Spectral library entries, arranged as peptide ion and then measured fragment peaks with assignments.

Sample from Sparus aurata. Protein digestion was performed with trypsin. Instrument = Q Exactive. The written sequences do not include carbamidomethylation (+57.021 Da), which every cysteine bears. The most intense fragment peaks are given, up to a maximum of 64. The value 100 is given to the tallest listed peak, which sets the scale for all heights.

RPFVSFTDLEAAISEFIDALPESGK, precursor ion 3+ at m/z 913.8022
196.552	14
208.144	10
219.469	10
221.222	9
255.366	9
283.035	13
284.608	9
291.166	26 y(3)
335.238	11
442.245	11
476.242	11
499.248	13 y(5)-H2O
500.297	11 b(4)
517.261	100 y(5)
582.806	11
596.802	31 b(10)^2
630.346	12 y(6)
632.320	25 b(11)^2
668.340	23
701.382	16 y(7)
801.513	10
816.411	23 y(8)
950.469	32 b(8)
1064.554	14
1076.560	13 y(10)
1192.603	16 b(10)
1292.635	16 y(12)
1334.673	38 b(12)
1444.790	12
1744.978	12
1769.614	11
2221.327	14
2406.064	12
Certainty: 0.99